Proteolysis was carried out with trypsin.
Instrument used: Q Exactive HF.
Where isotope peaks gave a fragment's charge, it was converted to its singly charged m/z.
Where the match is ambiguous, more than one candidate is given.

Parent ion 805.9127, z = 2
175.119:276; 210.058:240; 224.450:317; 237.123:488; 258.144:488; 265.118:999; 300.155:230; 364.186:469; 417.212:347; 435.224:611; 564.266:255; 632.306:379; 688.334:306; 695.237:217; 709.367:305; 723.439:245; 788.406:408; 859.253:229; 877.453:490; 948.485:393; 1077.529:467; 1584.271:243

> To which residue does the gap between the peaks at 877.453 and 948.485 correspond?
That is a gap of 71.032, so it matches alanine (A) (residue mass 71.037).

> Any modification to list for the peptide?
None.

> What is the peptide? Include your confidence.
{"TYVAVEAAPPPPQDR": "confident"}

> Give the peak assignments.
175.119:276 y1; 210.058:240 unknown; 224.450:317 unknown; 237.123:488 a2; 258.144:488 unknown; 265.118:999 b2; 300.155:230 int. AVE; 364.186:469 b3; 417.212:347 b4-H2O; 435.224:611 b4; 564.266:255 unknown; 632.306:379 int. PPPPQD; 688.334:306 unknown; 695.237:217 unknown; 709.367:305 y6; 723.439:245 unknown; 788.406:408 y7-H2O; 859.253:229 unknown; 877.453:490 y8; 948.485:393 y9; 1077.529:467 y10; 1584.271:243 unknown

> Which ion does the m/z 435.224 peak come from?
The signal at m/z 435.224 corresponds to b4, namely the first 4 residues (TYVA), charge 1+.

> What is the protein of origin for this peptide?
SH3 domain-containing protein (BJF96_g2548, A0AA45APF3), residues 181 to 195; the same sequence is also encoded elsewhere (other genes: 1).